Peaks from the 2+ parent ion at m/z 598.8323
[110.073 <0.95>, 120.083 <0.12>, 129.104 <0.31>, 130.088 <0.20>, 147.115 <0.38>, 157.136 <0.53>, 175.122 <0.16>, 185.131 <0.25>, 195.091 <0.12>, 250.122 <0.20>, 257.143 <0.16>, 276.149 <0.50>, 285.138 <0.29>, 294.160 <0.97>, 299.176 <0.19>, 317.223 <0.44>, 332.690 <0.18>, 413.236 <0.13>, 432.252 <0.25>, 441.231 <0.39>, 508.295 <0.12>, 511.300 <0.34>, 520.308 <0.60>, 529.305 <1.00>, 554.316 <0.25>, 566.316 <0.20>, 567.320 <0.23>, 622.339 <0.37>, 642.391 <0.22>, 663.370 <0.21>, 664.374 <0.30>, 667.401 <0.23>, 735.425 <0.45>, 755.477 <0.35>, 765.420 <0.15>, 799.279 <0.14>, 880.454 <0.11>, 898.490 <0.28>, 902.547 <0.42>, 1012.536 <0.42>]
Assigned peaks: 157.14: a2+ | 735.43: y6+ | 1012.54: y8+ | 441.23: y7-NH3++ | 622.34: y5+ | 898.49: y7+ | 185.13: b2+ | 299.18: b3+ | 175.12: y1+ | 508.30: y4+
Best candidate: ALNYLNYGLR
Assignment confidence: confident
Formula: C55H85N15O15
Monoisotopic mass: 1195.6350 Da
Intensity explained: 24%
Cleavages seen: 6 of 9
Observed mass: 1195.650 Da

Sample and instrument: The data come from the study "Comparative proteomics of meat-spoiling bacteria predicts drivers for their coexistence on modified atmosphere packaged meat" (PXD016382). Digestion of the proteins employed trypsin. Acquired on Q Exactive HF-X with HCD.